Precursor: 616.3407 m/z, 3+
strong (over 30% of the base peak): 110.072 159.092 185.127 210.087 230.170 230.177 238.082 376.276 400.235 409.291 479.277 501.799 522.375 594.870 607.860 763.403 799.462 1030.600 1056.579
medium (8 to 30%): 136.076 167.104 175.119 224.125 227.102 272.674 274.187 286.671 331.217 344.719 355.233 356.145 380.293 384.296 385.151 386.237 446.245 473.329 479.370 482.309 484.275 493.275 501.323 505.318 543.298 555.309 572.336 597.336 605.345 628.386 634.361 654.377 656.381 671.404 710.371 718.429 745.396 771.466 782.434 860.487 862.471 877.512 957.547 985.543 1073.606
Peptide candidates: {"(+229.16)-RGEVQWVEEEK(+229.16)": "confident, 99%"}
Modified residues: a TMT 6/10/11-plex tag on the N-terminus and a TMT 6/10/11-plex tag on K11; Calculated mass: 1845.9991 Da; Mass error: +0.7 ppm; Intensity explained: 36%; Backbone bonds with an ion: 8 of 10; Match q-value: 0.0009; From protein: Kinesin-like protein KIF16B (KIF16B, Q96L93); Protein positions: 781-791; Protein's organism: Homo sapiens; Measured neutral mass: 1846.000 Da; Residues the ladder does not order: R1-E3
Peak identities: y1 = 376.276 | y2 = 505.318 | y3 = 634.361 | y4 = 763.403 | y5 = 862.471 | b3 = 572.336 | b3^2 = 286.671 | b4 = 671.404 | b5 = 799.462 | b5^2 = 400.235 | b6 = 985.543 | b6^2 = 493.275 | y4-18 = 745.396 | b3-17 = 555.309 | b4-17 = 654.377 | b5-17 = 782.434 | a5 = 771.466 | a6 = 957.547 | immonium W = 159.092 | cleaved tag = 230.170

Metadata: Sample organism: Homo sapiens. Peptides were produced with trypsin as the protease. The measurements used Q Exactive HF as the mass spectrometer and HCD for fragmentation.